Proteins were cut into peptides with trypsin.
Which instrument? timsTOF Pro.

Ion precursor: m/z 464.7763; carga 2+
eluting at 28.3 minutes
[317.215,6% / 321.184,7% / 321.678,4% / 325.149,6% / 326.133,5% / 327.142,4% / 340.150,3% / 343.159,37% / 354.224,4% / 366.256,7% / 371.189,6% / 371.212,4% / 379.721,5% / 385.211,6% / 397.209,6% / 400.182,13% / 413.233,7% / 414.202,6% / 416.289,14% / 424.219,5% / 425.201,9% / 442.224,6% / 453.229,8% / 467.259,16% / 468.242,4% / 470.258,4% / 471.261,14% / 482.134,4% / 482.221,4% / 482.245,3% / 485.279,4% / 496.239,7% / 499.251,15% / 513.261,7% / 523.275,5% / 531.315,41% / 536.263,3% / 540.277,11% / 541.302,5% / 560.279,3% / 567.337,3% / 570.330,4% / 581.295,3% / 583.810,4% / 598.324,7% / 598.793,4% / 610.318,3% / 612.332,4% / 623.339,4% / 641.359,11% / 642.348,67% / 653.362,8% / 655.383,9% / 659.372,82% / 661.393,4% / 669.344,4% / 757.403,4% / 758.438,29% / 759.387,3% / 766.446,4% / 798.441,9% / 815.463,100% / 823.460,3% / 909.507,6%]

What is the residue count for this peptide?
A total of 9 residues.

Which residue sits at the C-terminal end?
K = lysine.

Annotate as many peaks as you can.
317.215,y3 +VAK
416.289,y4 +V
531.315,y5 +D
659.372,y6 +Q
758.438,y7 +V
379.721,y7^2+
815.463,y8 +G
513.261,b5
612.332,b6 +V
641.359,y6-H2O
642.348,y6-NH3
321.184,y6-H2O^2+
321.678,y6-NH3^2+
371.212,y7-NH3^2+
798.441,y8-NH3
496.239,b5-NH3
343.159,int(VQD)
400.182,int(GVQD)

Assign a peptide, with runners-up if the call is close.
LGVQDVVAK
How sure: secure

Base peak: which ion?
The signal at m/z 815.463 corresponds to y8, namely the last 8 residues (GVQDVVAK), charge 1+.

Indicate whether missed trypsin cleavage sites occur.
No, none.

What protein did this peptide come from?
Small ribosomal subunit protein uS5 (rpsE, B8H4F1), residues 139 to 147.

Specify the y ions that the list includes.
y3, y4, y5, y6, y7 and y8.